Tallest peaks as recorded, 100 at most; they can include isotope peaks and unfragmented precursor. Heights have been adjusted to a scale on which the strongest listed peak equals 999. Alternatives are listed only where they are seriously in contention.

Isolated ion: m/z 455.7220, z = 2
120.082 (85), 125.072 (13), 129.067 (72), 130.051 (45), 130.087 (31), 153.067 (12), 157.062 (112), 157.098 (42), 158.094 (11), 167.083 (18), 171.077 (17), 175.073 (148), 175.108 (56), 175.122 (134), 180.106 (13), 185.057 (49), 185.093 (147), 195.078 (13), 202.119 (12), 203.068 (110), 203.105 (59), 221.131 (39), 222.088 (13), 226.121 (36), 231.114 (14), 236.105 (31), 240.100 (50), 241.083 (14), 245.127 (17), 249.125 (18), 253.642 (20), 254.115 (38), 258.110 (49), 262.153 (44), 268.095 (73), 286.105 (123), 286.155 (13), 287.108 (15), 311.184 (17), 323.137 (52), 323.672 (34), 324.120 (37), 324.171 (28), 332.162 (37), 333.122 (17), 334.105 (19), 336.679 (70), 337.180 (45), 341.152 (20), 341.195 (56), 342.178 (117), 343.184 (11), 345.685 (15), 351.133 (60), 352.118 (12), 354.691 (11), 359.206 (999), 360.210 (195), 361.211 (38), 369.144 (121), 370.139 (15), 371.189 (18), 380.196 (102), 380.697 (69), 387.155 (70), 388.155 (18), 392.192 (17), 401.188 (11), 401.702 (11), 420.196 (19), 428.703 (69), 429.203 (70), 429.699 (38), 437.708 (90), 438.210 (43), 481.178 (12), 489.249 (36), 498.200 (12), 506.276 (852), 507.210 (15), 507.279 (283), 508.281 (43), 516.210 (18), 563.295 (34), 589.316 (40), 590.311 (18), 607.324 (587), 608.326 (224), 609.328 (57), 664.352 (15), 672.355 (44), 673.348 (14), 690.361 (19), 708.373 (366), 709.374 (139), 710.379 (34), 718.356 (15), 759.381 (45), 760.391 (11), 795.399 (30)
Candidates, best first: {"N[Deamidated]STTIMSR": "near certain, 99%"}
Modifications: deamidation on N1
Precursor mass error: +7.5 ppm
Taxon: Homo sapiens
Stretches of unproven order: I5-M6
Annotated peaks: y1-NH3 at 158.094 | a2 at 175.073 | int. TT-CO at 175.108 | y1 at 175.122 | b2-H2O at 185.057 | int. TT-H2O at 185.093 | b2 at 203.068 | int. TT at 203.105 | y2-NH3 at 245.127 | y4++ at 253.642 | y2 at 262.153 | b3-H2O at 286.105 | b3-H2O iso1 at 287.108 | int. IMS at 332.162 | y6-H2O++ at 345.685 | y6++ at 354.691 | b4-H2O at 387.155 | b4-H2O iso1 at 388.155 | y4-NH3 at 489.249 | y4 at 506.276 | y4 iso1 at 507.279 | y4 iso2 at 508.281 | y5-H2O at 589.316 | y5 at 607.324 | y5 iso1 at 608.326 | y5 iso2 at 609.328 | y6-H2O at 690.361 | y6 at 708.373 | y6 iso1 at 709.374 | y6 iso2 at 710.379 | y7 at 795.399

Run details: The sample is from Homo sapiens. Proteins were cut into peptides with trypsin. Precursors were fragmented using HCD.